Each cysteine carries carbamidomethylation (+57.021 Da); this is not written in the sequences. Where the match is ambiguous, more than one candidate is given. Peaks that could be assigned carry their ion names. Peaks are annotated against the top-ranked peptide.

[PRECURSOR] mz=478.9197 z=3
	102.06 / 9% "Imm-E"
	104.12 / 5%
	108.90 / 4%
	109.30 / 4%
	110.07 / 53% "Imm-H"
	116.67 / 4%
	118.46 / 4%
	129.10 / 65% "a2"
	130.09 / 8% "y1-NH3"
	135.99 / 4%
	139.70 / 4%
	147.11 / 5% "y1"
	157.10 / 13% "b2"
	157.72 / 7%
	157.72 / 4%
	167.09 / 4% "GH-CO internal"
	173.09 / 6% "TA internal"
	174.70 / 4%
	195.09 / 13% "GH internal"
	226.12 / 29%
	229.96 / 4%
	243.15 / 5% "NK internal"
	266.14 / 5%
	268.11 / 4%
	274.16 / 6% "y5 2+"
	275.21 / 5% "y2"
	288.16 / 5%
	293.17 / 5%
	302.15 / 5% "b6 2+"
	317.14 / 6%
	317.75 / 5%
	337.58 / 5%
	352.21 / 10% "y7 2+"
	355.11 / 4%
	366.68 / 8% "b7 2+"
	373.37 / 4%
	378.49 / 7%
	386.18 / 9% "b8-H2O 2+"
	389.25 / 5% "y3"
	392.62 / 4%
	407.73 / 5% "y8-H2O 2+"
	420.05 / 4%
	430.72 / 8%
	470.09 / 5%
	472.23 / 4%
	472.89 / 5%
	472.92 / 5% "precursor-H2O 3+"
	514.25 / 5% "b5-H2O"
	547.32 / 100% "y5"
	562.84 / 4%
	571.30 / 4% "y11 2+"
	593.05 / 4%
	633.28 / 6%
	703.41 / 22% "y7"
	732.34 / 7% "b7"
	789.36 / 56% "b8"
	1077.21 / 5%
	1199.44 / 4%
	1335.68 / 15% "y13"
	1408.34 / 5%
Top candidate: VGHHTAEGVGTNKK - 99%
Formula: C60H99N21O20; Theoretical neutral mass: 1433.7375 Da; Precursor mass error: -0.2 ppm; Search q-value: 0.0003; Source protein: Double-stranded RNA-binding protein Staufen homolog 1 (Stau1, Q9Z108); Observed mass: 1433.737 Da; Residues the ladder does not order: H4-A6, G10-T11

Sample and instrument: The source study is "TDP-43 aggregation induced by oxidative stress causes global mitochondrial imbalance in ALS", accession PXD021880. Organism of origin: Mus musculus. The protease used was trypsin. Data acquired on Q Exactive HF. Note that fragments of known charge are reported as if singly charged.